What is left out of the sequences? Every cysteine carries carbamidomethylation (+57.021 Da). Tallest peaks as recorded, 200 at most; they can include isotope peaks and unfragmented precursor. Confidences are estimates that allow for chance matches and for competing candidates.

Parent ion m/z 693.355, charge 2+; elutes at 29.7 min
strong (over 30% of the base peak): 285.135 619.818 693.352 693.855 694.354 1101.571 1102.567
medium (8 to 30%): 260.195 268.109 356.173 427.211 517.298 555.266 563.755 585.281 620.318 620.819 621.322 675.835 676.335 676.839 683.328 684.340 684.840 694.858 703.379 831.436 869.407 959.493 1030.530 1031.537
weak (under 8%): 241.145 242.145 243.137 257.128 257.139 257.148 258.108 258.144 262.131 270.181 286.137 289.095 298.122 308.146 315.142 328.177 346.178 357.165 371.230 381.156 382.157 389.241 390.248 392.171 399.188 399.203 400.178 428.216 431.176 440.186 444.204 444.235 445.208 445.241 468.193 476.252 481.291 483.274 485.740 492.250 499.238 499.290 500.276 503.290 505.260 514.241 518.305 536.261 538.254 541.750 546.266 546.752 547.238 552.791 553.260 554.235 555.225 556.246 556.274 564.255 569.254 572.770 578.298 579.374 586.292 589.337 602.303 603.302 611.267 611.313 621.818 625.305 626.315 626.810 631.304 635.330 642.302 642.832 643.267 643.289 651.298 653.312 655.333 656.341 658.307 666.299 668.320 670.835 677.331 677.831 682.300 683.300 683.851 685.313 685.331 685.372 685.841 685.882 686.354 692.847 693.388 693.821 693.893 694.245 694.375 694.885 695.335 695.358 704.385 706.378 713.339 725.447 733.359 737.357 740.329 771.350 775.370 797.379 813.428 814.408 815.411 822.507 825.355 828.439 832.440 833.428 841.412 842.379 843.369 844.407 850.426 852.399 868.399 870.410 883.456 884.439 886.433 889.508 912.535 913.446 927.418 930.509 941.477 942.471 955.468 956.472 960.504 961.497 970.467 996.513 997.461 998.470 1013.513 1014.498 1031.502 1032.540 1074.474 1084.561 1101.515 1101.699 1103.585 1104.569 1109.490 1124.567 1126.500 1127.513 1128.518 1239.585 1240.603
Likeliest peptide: FHAAQQWQELK
Est. probability: 99%
Molecular formula: C64H92N18O17; Monoisotopic mass: 1384.6888 Da; Share of listed intensity explained: 70%; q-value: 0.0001; Stretches of unproven order: none
Peak labels:
y2 +LK: 260.195
y3 +E: 389.241
y4 +Q: 517.298
y5 +W: 703.379
y6 +Q: 831.436
y7 +Q: 959.493
y8 +A: 1030.530
y9 +A: 1101.571
y10++ +H: 619.818
b2 +FH: 285.135
b3 +A: 356.173
b4 +A: 427.211
b5 +Q: 555.266
b6 +Q: 683.328
b7 +W: 869.407
b8 +Q: 997.461
b8++: 499.238
b9 +E: 1126.500
b9++: 563.755
b10 +L: 1239.585
y3-H2O: 371.230
y4-H2O: 499.290
y4-NH3: 500.276
y5-H2O: 685.372
y5-NH3: 686.354
y6-H2O: 813.428
y6-NH3: 814.408
y7-H2O: 941.477
y7-NH3: 942.471
y8-NH3: 1013.513
y9-NH3: 1084.561
y10-NH3++: 611.313
b6-NH3: 666.299
b9-NH3: 1109.490
a2: 257.139
a3: 328.177
a6: 655.333
a7: 841.412
precursor-H2O++: 684.340
precursor++: 693.352
internal-QE: 258.108
internal-AQQW: 514.241
a2 iso1: 258.144
b2 iso1: 286.137
y3 iso1: 390.248
b4 iso1: 428.216
y4 iso1: 518.305
b5 iso1: 556.274
b9++ iso1: 564.255
y10++ iso1: 620.318
y10++ iso2: 620.819
y10++ iso3: 621.322
precursor-H2O++ iso1: 684.840
precursor++ iso1: 693.855
precursor++ iso2: 694.354
precursor++ iso3: 694.858
y5 iso1: 704.385
y6-NH3 iso1: 815.411
y6 iso1: 832.440
b7 iso1: 870.410
y7 iso1: 960.504
b8 iso1: 998.470
y8 iso1: 1031.537
y8 iso2: 1032.540
y9 iso1: 1102.567

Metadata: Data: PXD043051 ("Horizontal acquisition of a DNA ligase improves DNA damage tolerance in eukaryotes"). Species sampled: Adineta vaga. Recorded for this sample: material: whole animal soluble protein extract. Digestion protease: trypsin. Acquisition instrument: timsTOF Pro.